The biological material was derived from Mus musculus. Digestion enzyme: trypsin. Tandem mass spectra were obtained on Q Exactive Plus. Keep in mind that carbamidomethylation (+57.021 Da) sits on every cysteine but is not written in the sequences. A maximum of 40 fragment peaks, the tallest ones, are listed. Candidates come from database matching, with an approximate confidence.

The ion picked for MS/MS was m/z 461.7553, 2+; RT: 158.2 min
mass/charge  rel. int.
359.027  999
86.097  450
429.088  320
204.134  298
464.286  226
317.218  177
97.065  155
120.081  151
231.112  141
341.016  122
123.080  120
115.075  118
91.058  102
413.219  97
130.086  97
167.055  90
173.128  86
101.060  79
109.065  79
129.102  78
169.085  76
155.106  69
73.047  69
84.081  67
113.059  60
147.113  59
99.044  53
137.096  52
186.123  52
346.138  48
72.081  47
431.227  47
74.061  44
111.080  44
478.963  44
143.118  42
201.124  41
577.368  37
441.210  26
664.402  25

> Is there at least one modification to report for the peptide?
Yes, specifically cyclisation to pyroglutamate on the N-terminus.

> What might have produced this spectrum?
(pyro)-QFSLFLGK (99%)

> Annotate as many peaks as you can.
84.081 → K-NH3 immonium
86.097 → L/I immonium
120.081 → F immonium
129.102 → y1-H2O
130.086 → y1-NH3
147.113 → y1
186.123 → y2-H2O
204.134 → y2
231.112 → a2
317.218 → y3
346.138 → b3
441.210 → b4-H2O
464.286 → y4
577.368 → y5
664.402 → y6

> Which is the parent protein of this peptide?
Glutathione S-transferase Mu 5 (Gstm5, P48774), residues 140 to 147.

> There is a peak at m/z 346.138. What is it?
That's b3 at m/z 346.138, in other words the first 3 residues (QFS), charge 1+.

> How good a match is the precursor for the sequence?
Calc. m/z 461.7553, error 0.0 ppm.